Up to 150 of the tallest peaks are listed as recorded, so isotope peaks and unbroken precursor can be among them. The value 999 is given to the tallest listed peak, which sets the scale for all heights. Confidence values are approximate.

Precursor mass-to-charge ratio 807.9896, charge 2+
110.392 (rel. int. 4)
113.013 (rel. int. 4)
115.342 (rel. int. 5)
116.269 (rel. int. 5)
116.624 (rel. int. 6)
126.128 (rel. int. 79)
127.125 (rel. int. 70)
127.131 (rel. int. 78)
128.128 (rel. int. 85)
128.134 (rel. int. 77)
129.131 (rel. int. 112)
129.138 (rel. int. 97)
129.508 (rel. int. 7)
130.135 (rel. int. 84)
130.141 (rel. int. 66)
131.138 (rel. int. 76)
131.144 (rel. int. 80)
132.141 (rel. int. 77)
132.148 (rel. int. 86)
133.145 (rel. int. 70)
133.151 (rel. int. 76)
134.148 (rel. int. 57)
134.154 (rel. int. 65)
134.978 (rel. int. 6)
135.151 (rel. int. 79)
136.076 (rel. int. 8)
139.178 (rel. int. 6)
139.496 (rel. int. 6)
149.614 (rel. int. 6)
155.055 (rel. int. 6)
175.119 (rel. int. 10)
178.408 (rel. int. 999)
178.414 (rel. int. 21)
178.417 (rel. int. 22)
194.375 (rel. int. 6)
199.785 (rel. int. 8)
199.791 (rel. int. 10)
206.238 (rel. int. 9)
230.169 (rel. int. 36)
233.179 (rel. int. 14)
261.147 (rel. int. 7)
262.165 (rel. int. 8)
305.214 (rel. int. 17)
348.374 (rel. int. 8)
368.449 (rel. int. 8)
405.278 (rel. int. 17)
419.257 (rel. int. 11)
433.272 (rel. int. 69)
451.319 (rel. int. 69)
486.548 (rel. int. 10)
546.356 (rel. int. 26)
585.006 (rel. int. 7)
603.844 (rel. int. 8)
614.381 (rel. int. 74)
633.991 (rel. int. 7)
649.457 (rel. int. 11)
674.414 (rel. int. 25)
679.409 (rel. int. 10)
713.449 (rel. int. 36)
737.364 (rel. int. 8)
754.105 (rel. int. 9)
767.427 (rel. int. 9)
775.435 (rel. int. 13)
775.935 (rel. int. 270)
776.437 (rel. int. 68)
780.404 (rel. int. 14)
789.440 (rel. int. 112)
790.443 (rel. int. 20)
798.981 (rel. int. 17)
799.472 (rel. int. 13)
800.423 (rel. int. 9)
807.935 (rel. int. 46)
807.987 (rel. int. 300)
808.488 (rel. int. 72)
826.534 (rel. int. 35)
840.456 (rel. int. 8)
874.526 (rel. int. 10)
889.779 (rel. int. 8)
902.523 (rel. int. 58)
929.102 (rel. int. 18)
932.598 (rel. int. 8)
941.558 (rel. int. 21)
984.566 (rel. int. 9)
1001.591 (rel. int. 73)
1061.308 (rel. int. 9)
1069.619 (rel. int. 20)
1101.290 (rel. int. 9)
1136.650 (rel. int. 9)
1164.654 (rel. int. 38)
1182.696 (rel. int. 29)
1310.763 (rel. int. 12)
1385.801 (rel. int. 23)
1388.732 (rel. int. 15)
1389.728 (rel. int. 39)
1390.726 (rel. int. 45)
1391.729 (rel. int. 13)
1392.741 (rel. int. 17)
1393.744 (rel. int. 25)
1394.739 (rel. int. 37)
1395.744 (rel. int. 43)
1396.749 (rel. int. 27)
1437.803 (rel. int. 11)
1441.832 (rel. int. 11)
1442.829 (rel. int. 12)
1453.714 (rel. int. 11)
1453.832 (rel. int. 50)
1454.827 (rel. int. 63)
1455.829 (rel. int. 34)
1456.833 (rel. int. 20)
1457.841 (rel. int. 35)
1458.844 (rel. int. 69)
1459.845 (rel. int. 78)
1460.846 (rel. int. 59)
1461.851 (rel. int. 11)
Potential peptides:
* (tmtpro)-QLQDIVYK(tmtpro)	confident
Modified residues: a TMTpro tag on the N-terminus and a TMTpro tag on K8 | Molecular formula: C62[13C]14H125N13[15N]4O20 | Intensity explained: 50% | Backbone bonds with an ion: 7 of 7 | Precursor neutral mass: 1613.965 Da | Residues the ladder does not order: none
Peak identities: 126.128 (tag reporter), 127.125 (tag reporter), 127.131 (tag reporter), 128.128 (tag reporter), 128.134 (tag reporter), 129.131 (tag reporter), 129.138 (tag reporter), 130.135 (tag reporter), 130.141 (tag reporter), 131.138 (tag reporter), 131.144 (tag reporter), 132.141 (tag reporter), 132.148 (tag reporter), 133.145 (tag reporter), 133.151 (tag reporter), 134.148 (tag reporter), 134.154 (tag reporter), 135.151 (tag reporter), 136.076 (immonium Y), 305.214 (tag ion), 405.278 (a1), 433.272 (b1), 451.319 (y1), 546.356 (b2), 614.381 (y2), 674.414 (b3), 713.449 (y3), 789.440 (b4), 790.443 (b4 13C), 798.981 (precursor-H2O 2+), 799.472 (precursor-NH3 2+), 807.987 (precursor 2+), 808.488 (precursor 2+ 13C), 826.534 (y4), 874.526 (a5), 902.523 (b5), 941.558 (y5), 984.566 (b6-NH3), 1001.591 (b6), 1069.619 (y6), 1164.654 (b7), 1182.696 (y7)

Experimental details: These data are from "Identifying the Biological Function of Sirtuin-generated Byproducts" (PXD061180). The sample was obtained from Homo sapiens. Proteins were proteolysed with trypsin. MS instrument: Orbitrap Fusion Lumos | fragmentation: HCD.